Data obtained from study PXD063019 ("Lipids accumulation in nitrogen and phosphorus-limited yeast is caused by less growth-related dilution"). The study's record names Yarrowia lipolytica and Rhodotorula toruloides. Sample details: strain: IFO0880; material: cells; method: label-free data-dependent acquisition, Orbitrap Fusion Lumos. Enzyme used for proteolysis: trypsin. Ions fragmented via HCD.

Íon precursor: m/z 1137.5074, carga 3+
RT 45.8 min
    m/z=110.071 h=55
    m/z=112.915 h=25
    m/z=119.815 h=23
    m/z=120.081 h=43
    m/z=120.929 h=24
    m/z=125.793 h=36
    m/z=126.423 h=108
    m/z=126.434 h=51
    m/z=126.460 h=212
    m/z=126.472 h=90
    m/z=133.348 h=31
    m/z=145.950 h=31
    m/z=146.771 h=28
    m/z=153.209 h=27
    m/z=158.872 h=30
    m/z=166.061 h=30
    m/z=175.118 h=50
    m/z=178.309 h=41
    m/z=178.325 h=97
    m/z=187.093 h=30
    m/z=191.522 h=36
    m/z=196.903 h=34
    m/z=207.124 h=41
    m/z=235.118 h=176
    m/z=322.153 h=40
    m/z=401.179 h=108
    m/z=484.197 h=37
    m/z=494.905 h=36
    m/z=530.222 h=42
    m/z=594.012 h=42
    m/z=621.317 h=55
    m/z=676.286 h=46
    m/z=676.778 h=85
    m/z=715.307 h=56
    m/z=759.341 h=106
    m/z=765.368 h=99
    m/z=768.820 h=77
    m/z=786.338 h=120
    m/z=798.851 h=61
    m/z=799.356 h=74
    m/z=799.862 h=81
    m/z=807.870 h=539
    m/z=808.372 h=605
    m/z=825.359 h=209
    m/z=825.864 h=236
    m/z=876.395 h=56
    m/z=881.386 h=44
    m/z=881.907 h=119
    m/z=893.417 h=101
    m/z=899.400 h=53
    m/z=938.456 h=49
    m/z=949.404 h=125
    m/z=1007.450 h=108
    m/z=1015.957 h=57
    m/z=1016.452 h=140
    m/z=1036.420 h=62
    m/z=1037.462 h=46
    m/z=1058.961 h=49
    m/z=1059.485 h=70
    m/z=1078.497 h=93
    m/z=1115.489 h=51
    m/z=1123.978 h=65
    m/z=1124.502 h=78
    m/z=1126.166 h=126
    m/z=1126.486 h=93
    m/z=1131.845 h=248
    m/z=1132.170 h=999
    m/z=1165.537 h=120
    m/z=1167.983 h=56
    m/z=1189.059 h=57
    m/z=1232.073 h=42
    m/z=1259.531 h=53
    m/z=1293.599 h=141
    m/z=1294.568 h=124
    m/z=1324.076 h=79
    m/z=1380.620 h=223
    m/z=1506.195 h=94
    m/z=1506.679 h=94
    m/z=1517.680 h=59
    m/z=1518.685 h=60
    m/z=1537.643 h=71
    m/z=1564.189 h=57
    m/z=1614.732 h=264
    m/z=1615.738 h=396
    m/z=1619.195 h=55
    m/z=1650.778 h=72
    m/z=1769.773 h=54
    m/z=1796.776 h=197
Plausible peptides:
1) REDEGGAAYSGSNGANLFPHSQSANGAGSGGFGQR, very strong, 99%
Elemental formula: C140H208N48O53; Precursor mass error: -1.5 ppm; Intensity explained: 58%; Bond coverage: 20 of 34; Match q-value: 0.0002; Precursor neutral mass: 3409.500 Da; Order not shown by the fragments: R1-D3, G5-A7, G11-G14, A15-N16, G26-A27, G28-S29, G30-Q34
Assignments: [(808.37, "y17^2+ M+1"), (807.87, "y17^2+"), (1615.74, "y17 M+1"), (1614.73, "y17"), (1131.85, "parent-NH3^3+"), (825.86, "b17^2+ M+1"), (1380.62, "y15"), (825.36, "b17^2+"), (1796.78, "b18"), (235.12, "internal PH"), (1293.60, "y14"), (949.40, "b9"), (1165.54, "y13"), (786.34, "b8"), (401.18, "b3"), (1007.45, "y11"), (759.34, "y16^2+"), (893.42, "y10"), (765.37, "y8"), (1078.50, "y12"), (799.86, "y17-NH3^2+ M+1"), (768.82, "b16^2+"), (799.36, "y17-NH3^2+"), (1059.49, "b21^2+"), (1036.42, "b10"), (798.85, "y17-H2O^2+"), (1518.69, "y16 M+1"), (1517.68, "y16"), (1015.96, "b20^2+"), (876.40, "y10-NH3"), (715.31, "b7"), (110.07, "immonium H"), (621.32, "y6"), (1619.20, "y34-NH3^2+"), (1259.53, "b25^2+"), (175.12, "y1"), (676.29, "b14^2+"), (120.08, "immonium F"), (530.22, "b4"), (207.12, "internal PH-CO"), (322.15, "internal PHS")]